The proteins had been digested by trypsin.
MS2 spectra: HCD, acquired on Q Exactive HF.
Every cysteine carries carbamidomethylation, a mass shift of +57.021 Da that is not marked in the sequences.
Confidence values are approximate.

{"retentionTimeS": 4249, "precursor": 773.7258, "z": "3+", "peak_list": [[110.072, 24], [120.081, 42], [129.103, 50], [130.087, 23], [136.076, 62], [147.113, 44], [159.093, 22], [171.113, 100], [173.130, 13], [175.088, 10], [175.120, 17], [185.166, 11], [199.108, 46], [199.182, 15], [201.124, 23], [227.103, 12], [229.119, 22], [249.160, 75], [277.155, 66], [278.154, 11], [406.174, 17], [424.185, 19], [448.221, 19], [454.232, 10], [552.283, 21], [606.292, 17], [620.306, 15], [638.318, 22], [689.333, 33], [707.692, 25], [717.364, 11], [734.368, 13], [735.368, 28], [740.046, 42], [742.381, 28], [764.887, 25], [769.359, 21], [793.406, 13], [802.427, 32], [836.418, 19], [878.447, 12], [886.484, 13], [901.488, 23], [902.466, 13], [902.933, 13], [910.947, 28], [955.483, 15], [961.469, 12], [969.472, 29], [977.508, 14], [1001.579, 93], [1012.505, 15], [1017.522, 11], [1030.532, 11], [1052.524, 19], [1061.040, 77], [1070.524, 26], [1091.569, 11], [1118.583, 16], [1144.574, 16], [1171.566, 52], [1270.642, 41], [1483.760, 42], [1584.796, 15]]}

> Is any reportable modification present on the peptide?
None to report.

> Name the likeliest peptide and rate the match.
1) TPPGGPDLTPELNEVLHNYQK, 99%

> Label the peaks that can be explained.
110.07 -> H immonium; 129.10 -> y1-H2O; 130.09 -> y1-NH3; 136.08 -> Y immonium; 147.11 -> y1; 171.11 -> a2; 199.11 -> b2; 201.12 -> internal DL-CO; 227.10 -> internal PE; 229.12 -> internal DL; 278.15 -> b3-H2O; 406.17 -> internal NYQ; 424.19 -> internal PGGPD; 454.23 -> internal PELN; 552.28 -> y4; 689.33 -> y5; 707.69 -> y19(3+); 717.36 -> b8-H2O; 735.37 -> b8; 740.05 -> y20(3+); 742.38 -> y12(2+); 802.43 -> y6; 836.42 -> b9; 901.49 -> y7; 955.48 -> y16(2+); 1012.51 -> y18(2+); 1030.53 -> y8; 1052.52 -> y19-NH3(2+); 1061.04 -> y19(2+); 1144.57 -> y9; 1483.76 -> y12; 1584.80 -> y13